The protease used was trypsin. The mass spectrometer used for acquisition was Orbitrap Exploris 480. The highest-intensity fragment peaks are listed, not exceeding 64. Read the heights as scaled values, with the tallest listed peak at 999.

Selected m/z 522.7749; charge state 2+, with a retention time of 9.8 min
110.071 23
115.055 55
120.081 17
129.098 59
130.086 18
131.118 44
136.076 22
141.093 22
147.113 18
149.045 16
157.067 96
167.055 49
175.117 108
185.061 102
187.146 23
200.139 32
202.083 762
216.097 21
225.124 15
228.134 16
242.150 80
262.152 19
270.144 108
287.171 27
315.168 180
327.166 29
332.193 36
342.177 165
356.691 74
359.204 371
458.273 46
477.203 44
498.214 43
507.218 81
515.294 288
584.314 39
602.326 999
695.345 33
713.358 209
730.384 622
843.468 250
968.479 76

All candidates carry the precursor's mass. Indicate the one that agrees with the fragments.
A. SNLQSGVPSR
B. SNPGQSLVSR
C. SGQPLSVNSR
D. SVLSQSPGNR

A, sequence SNLQSGVPSR. Matching b and y ions: 10 for A, 4 for B, 2 for C and 2 for D.

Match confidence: confident, 99%
Ions assigned:
ion	m/z
y6+	602.326
b2+	202.083
y7+	730.384
y3+	359.204
y5+	515.294
y8+	843.468
y7-NH3+	713.358
b3+	315.168
y3-NH3+	342.177
y1+	175.117
internal LQ	242.150
y7-H2O++	356.691
y4+	458.273
y6-H2O+	584.314
internal NL-CO	200.139
a3+	287.171
internal QS	216.097
y2+	262.152
internal NL	228.134